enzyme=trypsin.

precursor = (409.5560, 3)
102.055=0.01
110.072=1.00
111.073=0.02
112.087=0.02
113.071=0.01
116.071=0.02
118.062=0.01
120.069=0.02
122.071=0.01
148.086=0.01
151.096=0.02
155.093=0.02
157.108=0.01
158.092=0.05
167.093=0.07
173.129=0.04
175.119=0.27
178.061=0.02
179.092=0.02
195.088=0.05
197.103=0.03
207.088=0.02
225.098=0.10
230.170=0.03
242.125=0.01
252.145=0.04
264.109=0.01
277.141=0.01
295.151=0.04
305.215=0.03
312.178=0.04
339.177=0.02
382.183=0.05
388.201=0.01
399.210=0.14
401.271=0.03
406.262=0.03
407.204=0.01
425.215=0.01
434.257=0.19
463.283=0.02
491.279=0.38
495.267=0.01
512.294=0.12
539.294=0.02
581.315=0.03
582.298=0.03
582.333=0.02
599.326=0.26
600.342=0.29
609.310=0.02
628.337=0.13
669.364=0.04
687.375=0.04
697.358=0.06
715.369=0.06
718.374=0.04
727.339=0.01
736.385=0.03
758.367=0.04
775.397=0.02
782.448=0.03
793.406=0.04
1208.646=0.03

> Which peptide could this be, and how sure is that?
(+304.21)-EGHSLSHR
Match probability: 99%

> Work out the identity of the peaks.
imm. E 102.055, imm. H 110.072, imm. R-NH3 112.087, y1-H2O 157.108, y1-NH3 158.092, int. GH-CO 167.093, y1 175.119, int. GH 195.088, int. HS-CO 197.103, int. HS-H2O 207.088, int. HS 225.098, y2-NH3 295.151, intact tag 305.215, y2 312.178, y3-NH3 382.183, y7-H2O 2+ 388.201, y3 399.210, a1 406.262, int. HSLS 425.215, b1 434.257, a2 463.283, b2 491.279, y4-NH3 495.267, y4 512.294, y5-H2O 581.315, y5-NH3 582.298, y5 599.326, a3 600.342, b3 628.337, a4 687.375, b4-H2O 697.358, b4 715.369, y6-H2O 718.374, y6 736.385, y7-H2O 775.397, y7 793.406